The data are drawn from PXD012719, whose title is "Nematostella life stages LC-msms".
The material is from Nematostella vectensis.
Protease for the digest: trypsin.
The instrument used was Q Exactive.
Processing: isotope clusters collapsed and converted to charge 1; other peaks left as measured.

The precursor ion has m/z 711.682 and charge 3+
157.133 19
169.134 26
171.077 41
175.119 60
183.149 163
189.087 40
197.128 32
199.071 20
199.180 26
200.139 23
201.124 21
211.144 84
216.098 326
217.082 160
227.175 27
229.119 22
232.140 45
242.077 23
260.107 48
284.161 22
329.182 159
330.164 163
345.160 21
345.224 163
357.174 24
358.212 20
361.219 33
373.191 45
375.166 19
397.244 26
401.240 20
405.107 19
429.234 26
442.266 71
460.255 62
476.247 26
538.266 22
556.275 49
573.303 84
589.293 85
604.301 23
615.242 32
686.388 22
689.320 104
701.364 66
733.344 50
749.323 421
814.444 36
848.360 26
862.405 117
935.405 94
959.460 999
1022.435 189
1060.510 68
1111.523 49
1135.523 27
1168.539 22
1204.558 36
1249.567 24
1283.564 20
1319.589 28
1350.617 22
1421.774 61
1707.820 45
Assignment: TNILMQLDGSTPIC(+57.02)EDIGR
Conf.: high, 99%
Formula: C88H149N25O32S2 | Calculated mass: 2132.0242 Da | Explained intensity: 71% | Bond coverage: 16 of 18 | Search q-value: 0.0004 | From protein: Mitochondrial-processing peptidase subunit beta (NEMVEDRAFT_v1g168160, A7S9Y6) | Species: Nematostella vectensis | Stretches of unproven order: T1-N2, G9-S10
Assignments:
171.077: int(ST-H2O)
175.119: y1+
183.149: int(PI-CO)
189.087: int(ST)
199.071: b2-NH3+
199.180: int(IL-CO)
201.124: int(LD-CO)
211.144: int(PI)
216.098: b2+
227.175: int(IL)
229.119: int(LD)
232.140: y2+
260.107: int(MQ)
329.182: b3+
345.224: y3+
357.174: int(QLD)
373.191: int(LMQ)
375.166: y6++
405.107: int(C(+57.02)ED)
442.266: b4+
460.255: y4+
556.275: b5-NH3+
573.303: b5+
589.293: y5+
615.242: int(PIC(+57.02)ED)
701.364: b6+
749.323: y6+
814.444: b7+
862.405: y7+
959.460: y8+
1060.510: y9+
1204.558: y11+
1319.589: y12+